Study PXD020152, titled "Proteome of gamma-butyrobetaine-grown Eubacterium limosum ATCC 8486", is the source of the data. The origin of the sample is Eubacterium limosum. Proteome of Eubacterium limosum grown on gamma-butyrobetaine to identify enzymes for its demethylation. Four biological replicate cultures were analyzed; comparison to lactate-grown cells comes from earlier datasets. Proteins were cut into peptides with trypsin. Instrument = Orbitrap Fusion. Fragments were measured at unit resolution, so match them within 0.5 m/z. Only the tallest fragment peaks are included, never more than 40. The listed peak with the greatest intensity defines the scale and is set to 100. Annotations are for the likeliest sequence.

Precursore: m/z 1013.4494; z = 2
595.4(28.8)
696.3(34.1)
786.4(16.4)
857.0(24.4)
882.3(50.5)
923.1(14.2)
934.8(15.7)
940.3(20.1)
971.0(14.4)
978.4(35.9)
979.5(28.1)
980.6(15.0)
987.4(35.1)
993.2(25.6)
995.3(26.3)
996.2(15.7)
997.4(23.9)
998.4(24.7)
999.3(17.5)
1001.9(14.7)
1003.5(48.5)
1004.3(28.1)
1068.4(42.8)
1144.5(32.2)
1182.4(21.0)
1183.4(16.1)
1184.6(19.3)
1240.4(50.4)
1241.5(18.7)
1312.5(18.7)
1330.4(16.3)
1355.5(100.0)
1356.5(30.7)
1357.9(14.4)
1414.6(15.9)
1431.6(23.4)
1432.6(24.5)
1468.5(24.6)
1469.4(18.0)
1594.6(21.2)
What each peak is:
y4 595.4
y5 696.3
y7 882.3
y8 997.4
y9 1068.4
y11 1240.4
y12 1355.5
y13 1468.5
y15 2+ 857.0
b7 786.4
b11 1144.5
b13 1330.4
b14 1431.6
b15 1594.6
b13-H2O 1312.5
b14-NH3 1414.6
y11 isotope 1241.5
y12 isotope 1356.5
b14 isotope 1432.6
y13 isotope 1469.4
Top candidate: SLLDEIN[Deamidated]GDADGETYEQR - very strong
Calculated mass: 2024.8811 Da | Error: +1.6 ppm | Explained intensity: 58% | Backbone bonds with an ion: 10 of 17 | From protein: Dipeptidase (B2M23_18215, A0AAC9W4N5) | Species: Eubacterium limosum | Neutral mass: 2024.884 Da